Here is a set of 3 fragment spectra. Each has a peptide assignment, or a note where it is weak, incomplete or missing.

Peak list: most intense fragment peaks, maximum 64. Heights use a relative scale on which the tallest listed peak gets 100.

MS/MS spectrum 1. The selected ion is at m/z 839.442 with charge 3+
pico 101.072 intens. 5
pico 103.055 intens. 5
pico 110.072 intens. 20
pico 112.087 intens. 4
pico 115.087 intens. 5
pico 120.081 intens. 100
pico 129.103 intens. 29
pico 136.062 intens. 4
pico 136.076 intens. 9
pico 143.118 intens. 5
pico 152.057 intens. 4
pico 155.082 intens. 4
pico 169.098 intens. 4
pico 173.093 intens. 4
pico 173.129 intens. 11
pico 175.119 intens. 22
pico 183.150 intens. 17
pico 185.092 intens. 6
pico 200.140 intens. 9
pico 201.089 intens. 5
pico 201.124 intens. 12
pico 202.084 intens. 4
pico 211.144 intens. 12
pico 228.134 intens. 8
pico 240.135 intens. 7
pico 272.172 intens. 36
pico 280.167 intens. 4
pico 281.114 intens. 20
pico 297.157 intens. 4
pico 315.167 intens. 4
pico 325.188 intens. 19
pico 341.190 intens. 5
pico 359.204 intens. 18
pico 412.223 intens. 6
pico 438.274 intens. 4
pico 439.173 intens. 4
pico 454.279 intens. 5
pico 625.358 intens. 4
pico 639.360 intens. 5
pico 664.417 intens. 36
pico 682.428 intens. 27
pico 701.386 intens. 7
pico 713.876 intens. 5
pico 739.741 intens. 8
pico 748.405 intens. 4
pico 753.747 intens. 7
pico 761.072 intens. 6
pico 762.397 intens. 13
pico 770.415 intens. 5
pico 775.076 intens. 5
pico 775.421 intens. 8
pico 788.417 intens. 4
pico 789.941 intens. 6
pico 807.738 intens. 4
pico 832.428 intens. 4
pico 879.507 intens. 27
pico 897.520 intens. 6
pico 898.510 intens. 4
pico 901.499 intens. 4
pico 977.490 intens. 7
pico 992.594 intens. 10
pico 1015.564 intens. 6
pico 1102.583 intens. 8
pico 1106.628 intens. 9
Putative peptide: KKEDSISLNSPLNISQPLIS(+79.97)PR (0.99)
Modified residues: phosphorylation on S20
Matched intensity: 41%
Protein: Rho GTPase activator (NCU00196, U9W393)
Fragment assignments:
pico 101.072 intens. 5 (imm(Q))
pico 103.055 intens. 5 (unknown)
pico 110.072 intens. 20 (unknown)
pico 112.087 intens. 4 (imm(R-NH3))
pico 115.087 intens. 5 (unknown)
pico 120.081 intens. 100 (unknown)
pico 129.103 intens. 29 (b2²⁺)
pico 136.062 intens. 4 (unknown)
pico 136.076 intens. 9 (unknown)
pico 143.118 intens. 5 (unknown)
pico 152.057 intens. 4 (unknown)
pico 155.082 intens. 4 (unknown)
pico 169.098 intens. 4 (unknown)
pico 173.093 intens. 4 (unknown)
pico 173.129 intens. 11 (unknown)
pico 175.119 intens. 22 (y1)
pico 183.150 intens. 17 (unknown)
pico 185.092 intens. 6 (unknown)
pico 200.140 intens. 9 (unknown)
pico 201.089 intens. 5 (unknown)
pico 201.124 intens. 12 (unknown)
pico 202.084 intens. 4 (unknown)
pico 211.144 intens. 12 (unknown)
pico 228.134 intens. 8 (unknown)
pico 240.135 intens. 7 (unknown)
pico 272.172 intens. 36 (y2)
pico 280.167 intens. 4 (unknown)
pico 281.114 intens. 20 (unknown)
pico 297.157 intens. 4 (internal SLN-H2O)
pico 315.167 intens. 4 (internal SLN)
pico 325.188 intens. 19 (internal PLN)
pico 341.190 intens. 5 (y3-H3PO4)
pico 359.204 intens. 18 (unknown)
pico 412.223 intens. 6 (internal LNSP)
pico 438.274 intens. 4 (internal PLNI)
pico 439.173 intens. 4 (y3)
pico 454.279 intens. 5 (y4-H3PO4)
pico 625.358 intens. 4 (unknown)
pico 639.360 intens. 5 (unknown)
pico 664.417 intens. 36 (y6-H3PO4)
pico 682.428 intens. 27 (unknown)
pico 701.386 intens. 7 (b6)
pico 713.876 intens. 5 (b13²⁺)
pico 739.741 intens. 8 (unknown)
pico 748.405 intens. 4 (unknown)
pico 753.747 intens. 7 (unknown)
pico 761.072 intens. 6 (unknown)
pico 762.397 intens. 13 (y6)
pico 770.415 intens. 5 (b14²⁺)
pico 775.076 intens. 5 (unknown)
pico 775.421 intens. 8 (unknown)
pico 788.417 intens. 4 (b7)
pico 789.941 intens. 6 (unknown)
pico 807.738 intens. 4 (unknown)
pico 832.428 intens. 4 (unknown)
pico 879.507 intens. 27 (y8-H3PO4)
pico 897.520 intens. 6 (unknown)
pico 898.510 intens. 4 (unknown)
pico 901.499 intens. 4 (b8)
pico 977.490 intens. 7 (y8)
pico 992.594 intens. 10 (y9-H3PO4)
pico 1015.564 intens. 6 (unknown)
pico 1102.583 intens. 8 (b10)
pico 1106.628 intens. 9 (y10-H3PO4)

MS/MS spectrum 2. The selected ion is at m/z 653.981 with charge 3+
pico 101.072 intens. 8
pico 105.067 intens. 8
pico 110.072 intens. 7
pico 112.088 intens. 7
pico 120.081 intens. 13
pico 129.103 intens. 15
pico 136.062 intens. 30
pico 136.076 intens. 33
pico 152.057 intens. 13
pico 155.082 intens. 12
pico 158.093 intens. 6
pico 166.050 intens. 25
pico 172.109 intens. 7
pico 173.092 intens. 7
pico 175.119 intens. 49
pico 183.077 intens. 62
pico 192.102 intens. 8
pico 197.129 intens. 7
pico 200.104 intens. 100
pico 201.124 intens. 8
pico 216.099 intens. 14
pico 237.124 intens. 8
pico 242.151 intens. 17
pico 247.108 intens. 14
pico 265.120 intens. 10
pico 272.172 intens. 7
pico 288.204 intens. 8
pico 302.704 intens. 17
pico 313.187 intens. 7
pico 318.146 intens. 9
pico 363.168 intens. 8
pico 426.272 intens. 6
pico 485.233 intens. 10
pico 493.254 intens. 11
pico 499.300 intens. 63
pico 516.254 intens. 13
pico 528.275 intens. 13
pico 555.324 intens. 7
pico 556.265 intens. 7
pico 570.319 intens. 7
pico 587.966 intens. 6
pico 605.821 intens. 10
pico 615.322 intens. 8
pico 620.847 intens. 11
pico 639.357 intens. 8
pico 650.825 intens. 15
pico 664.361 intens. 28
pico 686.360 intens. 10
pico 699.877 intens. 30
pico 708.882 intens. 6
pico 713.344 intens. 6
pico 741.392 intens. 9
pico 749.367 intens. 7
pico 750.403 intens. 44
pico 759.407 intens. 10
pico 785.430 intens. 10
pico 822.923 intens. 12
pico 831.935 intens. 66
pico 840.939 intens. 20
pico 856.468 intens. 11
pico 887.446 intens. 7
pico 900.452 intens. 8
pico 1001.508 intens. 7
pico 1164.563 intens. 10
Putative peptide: AQYTASTGSSLRAS(+79.97)PNLR (0.90)
Modified residues: phosphorylation on S14
Matched intensity: 59%
Protein: ER to Golgi transporter (NCU05453, Q1K8R1)
Fragment assignments:
pico 101.072 intens. 8 (imm(Q))
pico 105.067 intens. 8 (unknown)
pico 110.072 intens. 7 (unknown)
pico 112.088 intens. 7 (imm(R-NH3))
pico 120.081 intens. 13 (unknown)
pico 129.103 intens. 15 (unknown)
pico 136.062 intens. 30 (unknown)
pico 136.076 intens. 33 (imm(Y))
pico 152.057 intens. 13 (unknown)
pico 155.082 intens. 12 (internal TA-H2O)
pico 158.093 intens. 6 (y1-NH3)
pico 166.050 intens. 25 (unknown)
pico 172.109 intens. 7 (a2)
pico 173.092 intens. 7 (internal TA)
pico 175.119 intens. 49 (y1)
pico 183.077 intens. 62 (b2-NH3)
pico 192.102 intens. 8 (unknown)
pico 197.129 intens. 7 (unknown)
pico 200.104 intens. 100 (b2)
pico 201.124 intens. 8 (internal SL)
pico 216.099 intens. 14 (unknown)
pico 237.124 intens. 8 (internal YT-CO)
pico 242.151 intens. 17 (unknown)
pico 247.108 intens. 14 (internal YT-H2O)
pico 265.120 intens. 10 (internal YT)
pico 272.172 intens. 7 (unknown)
pico 288.204 intens. 8 (y2)
pico 302.704 intens. 17 (unknown)
pico 313.187 intens. 7 (unknown)
pico 318.146 intens. 9 (unknown)
pico 363.168 intens. 8 (b3)
pico 426.272 intens. 6 (unknown)
pico 485.233 intens. 10 (unknown)
pico 493.254 intens. 11 (unknown)
pico 499.300 intens. 63 (y4)
pico 516.254 intens. 13 (unknown)
pico 528.275 intens. 13 (unknown)
pico 555.324 intens. 7 (unknown)
pico 556.265 intens. 7 (unknown)
pico 570.319 intens. 7 (y11-H3PO4²⁺)
pico 587.966 intens. 6 (unknown)
pico 605.821 intens. 10 (unknown)
pico 615.322 intens. 8 (unknown)
pico 620.847 intens. 11 (y12-H3PO4²⁺)
pico 639.357 intens. 8 (y6-H3PO4)
pico 650.825 intens. 15 (unknown)
pico 664.361 intens. 28 (y13-H3PO4²⁺)
pico 686.360 intens. 10 (unknown)
pico 699.877 intens. 30 (y14-H3PO4²⁺)
pico 708.882 intens. 6 (unknown)
pico 713.344 intens. 6 (y13²⁺)
pico 741.392 intens. 9 (unknown)
pico 749.367 intens. 7 (unknown)
pico 750.403 intens. 44 (y15-H3PO4²⁺)
pico 759.407 intens. 10 (unknown)
pico 785.430 intens. 10 (unknown)
pico 822.923 intens. 12 (unknown)
pico 831.935 intens. 66 (y16-H3PO4²⁺)
pico 840.939 intens. 20 (unknown)
pico 856.468 intens. 11 (unknown)
pico 887.446 intens. 7 (unknown)
pico 900.452 intens. 8 (unknown)
pico 1001.508 intens. 7 (unknown)
pico 1164.563 intens. 10 (unknown)

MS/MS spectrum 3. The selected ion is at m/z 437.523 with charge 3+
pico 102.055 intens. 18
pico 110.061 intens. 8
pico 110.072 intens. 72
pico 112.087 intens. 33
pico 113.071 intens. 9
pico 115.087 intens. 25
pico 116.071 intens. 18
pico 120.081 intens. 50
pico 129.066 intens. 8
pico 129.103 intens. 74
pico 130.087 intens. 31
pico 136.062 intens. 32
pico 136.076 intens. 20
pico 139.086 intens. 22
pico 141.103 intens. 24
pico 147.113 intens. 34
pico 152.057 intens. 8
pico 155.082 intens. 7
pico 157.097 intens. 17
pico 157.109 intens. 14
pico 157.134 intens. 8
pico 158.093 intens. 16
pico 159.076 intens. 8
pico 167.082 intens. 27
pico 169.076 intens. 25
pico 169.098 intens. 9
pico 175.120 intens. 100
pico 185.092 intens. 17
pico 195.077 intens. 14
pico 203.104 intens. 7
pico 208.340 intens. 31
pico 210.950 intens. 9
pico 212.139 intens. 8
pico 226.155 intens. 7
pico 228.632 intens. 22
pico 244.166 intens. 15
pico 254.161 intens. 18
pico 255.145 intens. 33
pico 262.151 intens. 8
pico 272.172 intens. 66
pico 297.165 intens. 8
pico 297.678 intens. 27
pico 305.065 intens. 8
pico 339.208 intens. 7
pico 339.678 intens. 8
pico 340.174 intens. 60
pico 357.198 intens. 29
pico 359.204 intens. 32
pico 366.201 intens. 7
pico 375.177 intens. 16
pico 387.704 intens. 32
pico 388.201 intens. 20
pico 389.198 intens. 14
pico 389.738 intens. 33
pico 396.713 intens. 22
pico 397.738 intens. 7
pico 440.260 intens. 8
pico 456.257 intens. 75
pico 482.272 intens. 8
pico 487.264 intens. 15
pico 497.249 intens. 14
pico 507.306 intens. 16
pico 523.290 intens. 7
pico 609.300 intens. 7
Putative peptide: HS(+79.97)FSGSATPSPR (0.70); alternatively HSFSGS(+79.97)ATPSPR (0.10); alternatively HSFS(+79.97)GSATPSPR (0.05)
Protein: Cell wall proline rich protein (NCU02637, Q7SDA9)
Fragment assignments (best match):
pico 102.055 intens. 18 (unknown)
pico 110.061 intens. 8 (unknown)
pico 110.072 intens. 72 (imm(H))
pico 112.087 intens. 33 (imm(R-NH3))
pico 113.071 intens. 9 (unknown)
pico 115.087 intens. 25 (unknown)
pico 116.071 intens. 18 (unknown)
pico 120.081 intens. 50 (imm(F))
pico 129.066 intens. 8 (unknown)
pico 129.103 intens. 74 (unknown)
pico 130.087 intens. 31 (unknown)
pico 136.062 intens. 32 (unknown)
pico 136.076 intens. 20 (unknown)
pico 139.086 intens. 22 (unknown)
pico 141.103 intens. 24 (unknown)
pico 147.113 intens. 34 (unknown)
pico 152.057 intens. 8 (unknown)
pico 155.082 intens. 7 (unknown)
pico 157.097 intens. 17 (unknown)
pico 157.109 intens. 14 (y1-H2O)
pico 157.134 intens. 8 (unknown)
pico 158.093 intens. 16 (y1-NH3)
pico 159.076 intens. 8 (unknown)
pico 167.082 intens. 27 (unknown)
pico 169.076 intens. 25 (unknown)
pico 169.098 intens. 9 (unknown)
pico 175.120 intens. 100 (y1)
pico 185.092 intens. 17 (unknown)
pico 195.077 intens. 14 (unknown)
pico 203.104 intens. 7 (unknown)
pico 208.340 intens. 31 (unknown)
pico 210.950 intens. 9 (unknown)
pico 212.139 intens. 8 (unknown)
pico 226.155 intens. 7 (unknown)
pico 228.632 intens. 22 (y4²⁺)
pico 244.166 intens. 15 (unknown)
pico 254.161 intens. 18 (y2-H2O)
pico 255.145 intens. 33 (y2-NH3)
pico 262.151 intens. 8 (unknown)
pico 272.172 intens. 66 (y2)
pico 297.165 intens. 8 (unknown)
pico 297.678 intens. 27 (unknown)
pico 305.065 intens. 8 (b2)
pico 339.208 intens. 7 (unknown)
pico 339.678 intens. 8 (unknown)
pico 340.174 intens. 60 (unknown)
pico 357.198 intens. 29 (unknown)
pico 359.204 intens. 32 (y3)
pico 366.201 intens. 7 (unknown)
pico 375.177 intens. 16 (unknown)
pico 387.704 intens. 32 (unknown)
pico 388.201 intens. 20 (unknown)
pico 389.198 intens. 14 (unknown)
pico 389.738 intens. 33 (unknown)
pico 396.713 intens. 22 (unknown)
pico 397.738 intens. 7 (unknown)
pico 440.260 intens. 8 (unknown)
pico 456.257 intens. 75 (y4)
pico 482.272 intens. 8 (unknown)
pico 487.264 intens. 15 (unknown)
pico 497.249 intens. 14 (unknown)
pico 507.306 intens. 16 (unknown)
pico 523.290 intens. 7 (unknown)
pico 609.300 intens. 7 (unknown)

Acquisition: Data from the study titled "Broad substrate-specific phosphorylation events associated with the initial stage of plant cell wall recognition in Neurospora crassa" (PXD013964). The sample was sourced from Neurospora crassa. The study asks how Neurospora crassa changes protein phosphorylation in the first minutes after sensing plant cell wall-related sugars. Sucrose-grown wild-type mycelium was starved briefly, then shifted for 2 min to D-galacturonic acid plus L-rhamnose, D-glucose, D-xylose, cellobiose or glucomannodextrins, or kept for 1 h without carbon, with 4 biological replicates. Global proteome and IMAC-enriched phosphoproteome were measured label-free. Proteins were subjected to digestion with trypsin. Mass spectrometer: Q Exactive.